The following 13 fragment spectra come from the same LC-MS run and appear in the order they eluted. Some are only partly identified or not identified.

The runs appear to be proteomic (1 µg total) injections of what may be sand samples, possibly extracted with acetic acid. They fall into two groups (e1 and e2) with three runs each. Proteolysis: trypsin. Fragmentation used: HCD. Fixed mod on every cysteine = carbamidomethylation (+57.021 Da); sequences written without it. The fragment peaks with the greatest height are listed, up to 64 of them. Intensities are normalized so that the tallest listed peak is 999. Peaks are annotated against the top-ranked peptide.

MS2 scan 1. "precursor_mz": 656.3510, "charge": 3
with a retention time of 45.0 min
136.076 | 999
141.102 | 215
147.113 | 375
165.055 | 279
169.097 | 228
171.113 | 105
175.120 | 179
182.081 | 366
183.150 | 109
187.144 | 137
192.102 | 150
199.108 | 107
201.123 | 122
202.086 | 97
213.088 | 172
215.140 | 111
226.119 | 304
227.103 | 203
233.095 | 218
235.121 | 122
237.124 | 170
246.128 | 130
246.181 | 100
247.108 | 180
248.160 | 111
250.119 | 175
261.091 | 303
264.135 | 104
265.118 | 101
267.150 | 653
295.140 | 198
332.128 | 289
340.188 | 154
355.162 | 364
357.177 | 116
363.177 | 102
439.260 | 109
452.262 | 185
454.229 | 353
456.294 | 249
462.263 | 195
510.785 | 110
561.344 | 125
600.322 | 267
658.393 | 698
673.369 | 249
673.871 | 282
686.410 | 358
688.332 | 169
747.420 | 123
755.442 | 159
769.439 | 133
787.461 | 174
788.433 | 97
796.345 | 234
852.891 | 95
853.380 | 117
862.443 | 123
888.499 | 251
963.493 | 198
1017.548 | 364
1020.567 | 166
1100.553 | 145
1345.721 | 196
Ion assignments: 147.113: y(1) +K; 246.181: y(2) +V; 561.344: y(5) +PAF; 658.393: y(6) +P; 462.263: y(8)^2+ +HQ; 1020.567: y(9) +P; 510.785: y(9)^2+; 1345.721: y(12) +PDL; 673.369: y(12)^2+; 600.322: y(16)^3+; 169.097: b(2) +PA; 141.102: a(2); 355.162: internal PQE; 357.177: internal QEV; 363.177: internal PHQ; 454.229: internal PQEV; 673.871: y(12)^2+ 13C
Assignment: PAPQEVPDLPHQPPAFVK (0.90)
Monoisotopic mass: 1966.0312 Da
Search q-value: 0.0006
Measured neutral mass: 1966.031 Da

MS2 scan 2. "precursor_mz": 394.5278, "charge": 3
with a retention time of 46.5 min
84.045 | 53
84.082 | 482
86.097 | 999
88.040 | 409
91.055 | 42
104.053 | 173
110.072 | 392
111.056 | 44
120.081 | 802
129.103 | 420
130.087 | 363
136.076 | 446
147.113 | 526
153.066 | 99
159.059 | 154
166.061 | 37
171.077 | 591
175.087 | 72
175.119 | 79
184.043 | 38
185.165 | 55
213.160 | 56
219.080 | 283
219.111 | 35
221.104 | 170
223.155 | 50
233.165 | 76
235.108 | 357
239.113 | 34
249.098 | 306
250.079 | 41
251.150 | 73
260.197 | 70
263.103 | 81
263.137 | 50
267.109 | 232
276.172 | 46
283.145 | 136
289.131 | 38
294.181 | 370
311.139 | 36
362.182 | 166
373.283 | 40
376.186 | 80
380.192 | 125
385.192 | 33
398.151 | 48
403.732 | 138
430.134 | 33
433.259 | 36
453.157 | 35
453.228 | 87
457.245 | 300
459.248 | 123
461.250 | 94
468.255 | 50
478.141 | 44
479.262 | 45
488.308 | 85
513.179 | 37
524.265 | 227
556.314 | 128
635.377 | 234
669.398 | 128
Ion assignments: 147.113: y(1) +K; 294.181: y(2) +F; 457.245: y(3) +Y; 556.314: y(4) +V; 669.398: y(5) +L; 403.732: y(6)^2+ +H; 468.255: y(7)^2+ +E; 513.179: b(4); 129.103: y(1)-H2O; 130.087: y(1)-NH3; 276.172: y(2)-H2O; 459.248: y(7)-H2O^2+; 88.040: a(1); 219.080: a(2); 185.165: internal LV-CO; 213.160: internal LV; 223.155: internal HL-CO; 239.113: internal EH-CO; 249.098: internal EH-H2O; 251.150: internal HL; 263.137: internal VY; 267.109: internal EH; 283.145: internal YF-CO; 311.139: internal YF; 362.182: internal EHL-H2O; 380.192: internal EHL; 398.151: internal MEH; 479.262: internal EHLV; 84.045: imm(E-H2O); 84.082: imm(K-NH3); 86.097: imm(L/I); 104.053: imm(M); 110.072: imm(H); 120.081: imm(F); 136.076: imm(Y)
Assignment: DMEHLVYFK (0.99)
Monoisotopic mass: 1180.5587 Da
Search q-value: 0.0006
Measured neutral mass: 1180.562 Da

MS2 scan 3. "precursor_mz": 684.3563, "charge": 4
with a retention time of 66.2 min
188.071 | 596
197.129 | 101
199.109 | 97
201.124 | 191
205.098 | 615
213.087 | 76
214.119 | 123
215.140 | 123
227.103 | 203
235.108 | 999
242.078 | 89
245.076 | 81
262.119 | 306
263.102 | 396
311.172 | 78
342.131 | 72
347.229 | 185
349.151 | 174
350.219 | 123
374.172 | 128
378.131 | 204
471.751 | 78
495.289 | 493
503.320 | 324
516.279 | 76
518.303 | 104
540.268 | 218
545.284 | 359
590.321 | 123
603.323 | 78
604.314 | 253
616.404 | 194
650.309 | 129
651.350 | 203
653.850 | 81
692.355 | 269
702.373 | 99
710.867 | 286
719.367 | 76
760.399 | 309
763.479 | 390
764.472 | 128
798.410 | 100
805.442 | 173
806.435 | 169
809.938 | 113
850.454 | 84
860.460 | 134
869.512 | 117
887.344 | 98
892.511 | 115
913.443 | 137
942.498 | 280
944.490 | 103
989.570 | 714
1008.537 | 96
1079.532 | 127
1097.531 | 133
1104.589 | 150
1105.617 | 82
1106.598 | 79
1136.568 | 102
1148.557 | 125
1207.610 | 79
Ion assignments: 545.284: y(4); 692.355: y(5) +F; 805.442: y(6) +L; 942.498: y(7) +H; 471.751: y(7)^2+; 1136.568: y(9) +GH; 1207.610: y(10) +A; 604.314: y(10)^2+; 653.850: y(11)^2+ +V; 710.867: y(12)^2+ +N; 760.399: y(13)^2+ +V; 809.938: y(14)^2+ +V; 860.460: y(15)^2+ +T; 350.219: b(3) +IVH; 651.350: b(6) +SVD; 798.410: b(7) +F; 913.443: b(8) +D; 518.303: b(5)-H2O; 1097.531: b(10)-H2O; 378.131: internal DFD
Assignment: IVHSVDFDTTVVNVAGHHLFPSWR via the M+1 peak (0.99)
Monoisotopic mass: 2732.3823 Da
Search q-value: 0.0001
Measured neutral mass: 2733.396 Da (M+1 peak)

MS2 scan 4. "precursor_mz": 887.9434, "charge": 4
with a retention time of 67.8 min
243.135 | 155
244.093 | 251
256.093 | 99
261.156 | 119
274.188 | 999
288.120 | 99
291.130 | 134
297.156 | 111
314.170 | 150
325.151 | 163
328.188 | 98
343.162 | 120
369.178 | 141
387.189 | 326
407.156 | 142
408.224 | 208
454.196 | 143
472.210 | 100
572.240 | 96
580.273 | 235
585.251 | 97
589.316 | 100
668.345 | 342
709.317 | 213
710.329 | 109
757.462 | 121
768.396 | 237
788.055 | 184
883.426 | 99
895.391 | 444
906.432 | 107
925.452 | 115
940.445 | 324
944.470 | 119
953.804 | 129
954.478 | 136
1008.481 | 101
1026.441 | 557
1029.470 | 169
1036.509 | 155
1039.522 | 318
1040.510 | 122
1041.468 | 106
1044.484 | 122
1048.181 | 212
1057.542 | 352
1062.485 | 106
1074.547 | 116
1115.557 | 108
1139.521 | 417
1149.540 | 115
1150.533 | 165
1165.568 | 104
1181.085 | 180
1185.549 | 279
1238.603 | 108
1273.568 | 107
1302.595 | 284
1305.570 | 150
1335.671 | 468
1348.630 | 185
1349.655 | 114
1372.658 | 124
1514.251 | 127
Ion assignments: 274.188: y(2) +VR; 768.396: y(6); 883.426: y(7) +D; 940.445: y(8) +G; 1039.522: y(9) +V; 1238.603: y(11) +AQ; 1335.671: y(12) +P; 668.345: y(12)^2+; 1181.085: y(21)^2+; 387.189: b(4); 944.470: b(9); 1057.542: b(10) +I; 925.452: b(17)^2+; 243.135: y(4)-NH3^2+; 1150.533: y(10)-NH3; 369.178: b(4)-H2O; 585.251: b(6)-H2O; 297.156: internal PAQ; 328.188: internal DIV
Assignment: SEIGTDIVEIEPGHMQINFTPAQVGDHEIDVR via the M+2 peak (0.90)
Monoisotopic mass: 3545.7097 Da
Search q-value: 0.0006
Measured neutral mass: 3547.744 Da (M+2 peak)

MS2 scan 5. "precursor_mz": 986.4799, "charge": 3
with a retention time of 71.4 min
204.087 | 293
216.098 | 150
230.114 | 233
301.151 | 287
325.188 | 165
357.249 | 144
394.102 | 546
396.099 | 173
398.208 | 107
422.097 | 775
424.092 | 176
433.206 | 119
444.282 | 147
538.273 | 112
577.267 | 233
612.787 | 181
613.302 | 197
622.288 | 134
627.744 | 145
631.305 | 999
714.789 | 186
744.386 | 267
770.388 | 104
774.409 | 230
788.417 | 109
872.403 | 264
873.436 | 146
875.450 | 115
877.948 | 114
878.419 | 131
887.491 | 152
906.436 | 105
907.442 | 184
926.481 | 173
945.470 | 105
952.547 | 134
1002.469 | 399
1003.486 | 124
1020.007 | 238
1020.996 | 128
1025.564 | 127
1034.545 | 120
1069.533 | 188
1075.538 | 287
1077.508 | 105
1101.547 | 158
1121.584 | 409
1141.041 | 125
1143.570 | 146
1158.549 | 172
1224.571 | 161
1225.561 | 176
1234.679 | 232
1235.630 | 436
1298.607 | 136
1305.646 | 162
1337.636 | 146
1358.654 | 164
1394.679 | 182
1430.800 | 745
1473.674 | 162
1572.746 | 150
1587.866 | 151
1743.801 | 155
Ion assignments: 433.206: y(5); 631.305: y(7) +PT; 744.386: y(8) +I; 873.436: y(9) +E; 1002.469: y(10) +E; 1101.547: y(11) +V; 577.267: b(11)^2+; 1224.571: b(12) +A; 612.787: b(12)^2+; 1337.636: b(13) +L; 1394.679: b(14) +G; 1743.801: b(17) +YAD; 872.403: b(17)^2+; 301.151: y(3)-H2O; 613.302: y(7)-H2O; 216.098: internal TGG
Assignment: PVASVDHFNADALGYADLVEEIPTGGDGK (0.90)
Monoisotopic mass: 2956.4090 Da
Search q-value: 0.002
Measured neutral mass: 2956.418 Da

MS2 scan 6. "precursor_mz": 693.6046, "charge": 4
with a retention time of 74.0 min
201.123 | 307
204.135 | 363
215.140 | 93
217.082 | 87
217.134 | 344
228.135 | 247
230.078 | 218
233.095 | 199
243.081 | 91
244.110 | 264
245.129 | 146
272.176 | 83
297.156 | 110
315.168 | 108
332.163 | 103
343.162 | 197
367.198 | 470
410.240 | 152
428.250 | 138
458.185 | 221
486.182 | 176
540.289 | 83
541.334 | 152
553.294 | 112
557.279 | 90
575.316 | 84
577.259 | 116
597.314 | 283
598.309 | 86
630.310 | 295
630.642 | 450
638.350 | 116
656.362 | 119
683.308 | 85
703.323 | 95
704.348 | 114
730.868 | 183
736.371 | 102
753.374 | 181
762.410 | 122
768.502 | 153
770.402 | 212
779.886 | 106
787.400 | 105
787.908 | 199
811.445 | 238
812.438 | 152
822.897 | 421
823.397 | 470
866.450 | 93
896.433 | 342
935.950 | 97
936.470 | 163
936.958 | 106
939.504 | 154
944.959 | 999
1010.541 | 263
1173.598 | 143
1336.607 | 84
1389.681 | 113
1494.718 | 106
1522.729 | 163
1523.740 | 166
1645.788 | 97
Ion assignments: 204.135: y(2) +GK; 367.198: y(3) +Y; 553.294: y(5) +SV; 822.897: y(14)^2+; 896.433: y(15)^2+ +F; 944.959: y(16)^2+ +P; 630.310: y(16)^3+; 228.135: b(2) +VQ; 315.168: b(3) +S; 428.250: b(4) +L; 541.334: b(5) +L; 656.362: b(6) +N[Deamidated]; 770.402: b(7) +N; 598.309: y(10)-H2O^2+; 935.950: y(16)-H2O^2+; 297.156: b(3)-H2O; 410.240: b(4)-H2O; 638.350: b(6)-H2O; 753.374: b(7)-NH3; 332.163: internal PFS; 343.162: internal LN[Deamidated]N; 630.642: y(16)^3+ 13C; 823.397: y(14)^2+ 13C
Assignment: VQSLLN[Deamidated]NIPFSSQEIDRFESVYGK (0.90); VQSLLNN[Deamidated]IPFSSQEIDRFESVYGK (0.10)
These differ only in where the modification sits.
Monoisotopic mass: 2770.3814 Da
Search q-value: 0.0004
Measured neutral mass: 2770.389 Da

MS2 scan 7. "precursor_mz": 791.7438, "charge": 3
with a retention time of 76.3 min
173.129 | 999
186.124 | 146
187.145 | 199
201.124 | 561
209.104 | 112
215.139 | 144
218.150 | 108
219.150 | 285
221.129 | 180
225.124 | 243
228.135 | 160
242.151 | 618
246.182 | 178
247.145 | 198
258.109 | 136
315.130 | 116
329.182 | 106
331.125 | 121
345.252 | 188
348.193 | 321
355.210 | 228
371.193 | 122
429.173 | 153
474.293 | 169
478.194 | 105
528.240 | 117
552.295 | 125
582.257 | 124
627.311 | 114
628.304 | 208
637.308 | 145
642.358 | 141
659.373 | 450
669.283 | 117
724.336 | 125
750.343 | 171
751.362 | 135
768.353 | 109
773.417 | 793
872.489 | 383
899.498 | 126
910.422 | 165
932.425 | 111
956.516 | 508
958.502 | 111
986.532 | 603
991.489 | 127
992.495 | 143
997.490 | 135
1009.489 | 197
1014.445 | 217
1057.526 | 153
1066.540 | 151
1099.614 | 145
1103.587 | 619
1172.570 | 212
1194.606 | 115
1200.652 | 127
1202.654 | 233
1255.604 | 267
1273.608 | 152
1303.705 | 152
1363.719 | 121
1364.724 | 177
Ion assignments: 246.182: y(2) +VK; 345.252: y(3) +V; 173.129: y(3)^2+; 474.293: y(4) +E; 659.373: y(6) +GQ; 773.417: y(7) +N; 872.489: y(8) +V; 986.532: y(9) +N; 1099.614: y(10) +L; 1200.652: y(11) +T; 1363.719: y(12) +Y; 242.151: b(2) +LQ; 371.193: b(3) +E; 910.422: b(8); 1009.489: b(9) +V; 1172.570: b(10) +Y; 1273.608: b(11) +T; 637.308: b(11)^2+; 1057.526: y(19)-NH3^2+; 225.124: b(2)-NH3; 991.489: b(9)-H2O; 1255.604: b(11)-H2O; 628.304: b(11)-H2O^2+; 187.145: internal TL-CO; 215.139: internal TL; 228.135: internal LN; 258.109: internal QE; 315.130: internal GQE; 329.182: internal TLN; 429.173: internal NGQE; 992.495: b(9)-H2O 13C; 1364.724: y(12) 13C
Assignment: LQESEVHSVYTLNVNGQEVVK via the M+1 peak (0.90)
Monoisotopic mass: 2371.2020 Da
Measured neutral mass: 2372.210 Da (M+1 peak)

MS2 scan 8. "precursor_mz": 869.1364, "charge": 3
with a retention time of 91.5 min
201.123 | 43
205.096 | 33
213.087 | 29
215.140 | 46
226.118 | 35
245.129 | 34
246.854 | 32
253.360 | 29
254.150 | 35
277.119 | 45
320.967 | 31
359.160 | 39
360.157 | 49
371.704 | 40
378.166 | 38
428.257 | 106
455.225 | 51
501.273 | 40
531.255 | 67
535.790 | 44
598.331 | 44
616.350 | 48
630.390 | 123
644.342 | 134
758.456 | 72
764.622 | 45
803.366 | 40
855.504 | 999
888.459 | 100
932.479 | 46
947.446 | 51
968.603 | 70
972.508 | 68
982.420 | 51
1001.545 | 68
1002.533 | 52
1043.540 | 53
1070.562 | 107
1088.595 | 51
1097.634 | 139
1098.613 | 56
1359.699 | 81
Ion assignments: 630.390: y(6); 758.456: y(7) +Q; 855.504: y(8) +P; 428.257: y(8)^2+; 968.603: y(9) +I; 1097.634: y(10) +E; 531.255: b(5); 644.342: b(6) +L; 888.459: b(8) +PF; 1001.545: b(9) +L; 1088.595: b(10) +S; 1359.699: b(13) +VDG; 1070.562: b(10)-H2O; 616.350: a(6); 201.123: internal LS; 205.096: internal FG; 226.118: internal PQ; 245.129: internal PF; 277.119: internal FE; 455.225: internal PQSAA
Assignment: TPFGQLPFLSVDGFEIPQSAAILR via the M+2 peak (0.90)
Monoisotopic mass: 2602.3795 Da
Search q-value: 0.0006
Measured neutral mass: 2604.387 Da (M+2 peak)

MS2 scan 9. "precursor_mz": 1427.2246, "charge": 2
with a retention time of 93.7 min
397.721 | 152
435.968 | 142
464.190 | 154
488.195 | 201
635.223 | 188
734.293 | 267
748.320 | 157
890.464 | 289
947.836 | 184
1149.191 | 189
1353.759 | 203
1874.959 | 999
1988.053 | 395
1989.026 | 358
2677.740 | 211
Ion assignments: 1874.959: y(17); 1988.053: y(18) +L; 488.195: b(5); 734.293: b(7)-H2O
Assignment: VDTGDYTILPTSELNTLEGTLTELEK via the M+1 peak (0.60)
Measured neutral mass: 2852.435 Da (M+1 peak)

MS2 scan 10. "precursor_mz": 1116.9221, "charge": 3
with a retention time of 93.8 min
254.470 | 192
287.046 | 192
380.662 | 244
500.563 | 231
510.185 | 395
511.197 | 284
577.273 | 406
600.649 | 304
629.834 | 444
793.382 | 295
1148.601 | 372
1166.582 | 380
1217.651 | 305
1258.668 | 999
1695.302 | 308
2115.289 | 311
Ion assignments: 577.273: y(5); 1258.668: y(11); 629.834: y(11)^2+; 1166.582: b(11); 510.185: b(5)-NH3; 793.382: b(8)-NH3
Assignment: QPEDGIIGLGWPALAVNQQTPPLFNLMNQGK via the M+2 peak (0.55)
Measured neutral mass: 3347.744 Da (M+2 peak)

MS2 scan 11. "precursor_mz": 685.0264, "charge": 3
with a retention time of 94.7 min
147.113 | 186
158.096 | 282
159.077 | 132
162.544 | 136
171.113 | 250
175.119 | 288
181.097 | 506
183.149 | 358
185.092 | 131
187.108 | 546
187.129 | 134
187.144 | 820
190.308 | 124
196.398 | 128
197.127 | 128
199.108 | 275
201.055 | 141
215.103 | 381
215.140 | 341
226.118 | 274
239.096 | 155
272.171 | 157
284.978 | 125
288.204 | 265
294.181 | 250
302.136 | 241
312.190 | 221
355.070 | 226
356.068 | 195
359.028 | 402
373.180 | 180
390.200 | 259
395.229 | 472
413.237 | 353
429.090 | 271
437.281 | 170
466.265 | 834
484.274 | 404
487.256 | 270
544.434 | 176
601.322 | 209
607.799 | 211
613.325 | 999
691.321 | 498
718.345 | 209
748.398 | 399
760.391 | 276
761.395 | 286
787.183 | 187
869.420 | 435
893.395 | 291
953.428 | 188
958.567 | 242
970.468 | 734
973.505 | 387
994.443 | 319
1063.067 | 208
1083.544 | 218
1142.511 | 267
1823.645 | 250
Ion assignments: 147.113: y(1) +K; 390.200: y(3) +NE; 869.420: y(7); 970.468: y(8) +T; 1083.544: y(9) +L; 199.108: b(2) +[Delta:H(2)C(2)]-AT; 312.190: b(3) +I; 413.237: b(4) +T; 484.274: b(5) +A; 613.325: b(6) +E; 760.391: b(7) +F; 953.428: y(8)-NH3; 181.097: b(2)-H2O; 294.181: b(3)-H2O; 395.229: b(4)-H2O; 466.265: b(5)-H2O; 171.113: a(2); 302.136: internal TAE; 487.256: internal EFPI
Assignment: [Delta:H(2)C(2)]-ATITAEFPILTGFFQNEK (0.90)
Monoisotopic mass: 2052.0568 Da
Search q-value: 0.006
Measured neutral mass: 2052.057 Da

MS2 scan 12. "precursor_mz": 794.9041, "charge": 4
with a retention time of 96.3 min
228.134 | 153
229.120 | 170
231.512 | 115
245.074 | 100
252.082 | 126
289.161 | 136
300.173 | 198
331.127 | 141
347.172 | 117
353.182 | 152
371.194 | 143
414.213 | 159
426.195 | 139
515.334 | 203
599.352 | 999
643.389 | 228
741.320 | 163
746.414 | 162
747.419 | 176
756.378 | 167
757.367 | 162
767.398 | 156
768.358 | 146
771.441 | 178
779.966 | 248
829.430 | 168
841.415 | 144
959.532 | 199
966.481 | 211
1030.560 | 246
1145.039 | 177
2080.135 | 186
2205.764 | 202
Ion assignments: 599.352: y(5); 746.414: y(6) +F; 300.173: b(2) +LW; 414.213: b(3) +N; 756.378: b(6) +IND; 331.127: internal SNE; 353.182: internal LQE-H2O; 371.194: internal LQE; 747.419: y(6) 13C
Assignment: LWNINDIESLQELSNEIETTSFPLQNK via the M+1 peak (0.55)
Measured neutral mass: 3175.587 Da (M+1 peak)

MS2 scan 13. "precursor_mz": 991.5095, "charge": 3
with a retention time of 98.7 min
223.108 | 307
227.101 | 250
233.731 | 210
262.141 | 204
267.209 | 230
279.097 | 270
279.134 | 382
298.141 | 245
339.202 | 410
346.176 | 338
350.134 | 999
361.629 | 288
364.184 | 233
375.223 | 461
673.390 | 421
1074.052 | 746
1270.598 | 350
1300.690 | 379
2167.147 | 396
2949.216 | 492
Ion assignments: 262.141: y(2) +DK; 375.223: y(3) +L; 673.390: y(6) +ANI; 1300.690: y(11); 364.184: b(3) +ISY; 346.176: b(3)-H2O; 350.134: internal YAD
Assignment: ISYADYILFEELDVYHVLDANILDK via the M+1 peak (0.60)
Measured neutral mass: 2971.507 Da (M+1 peak)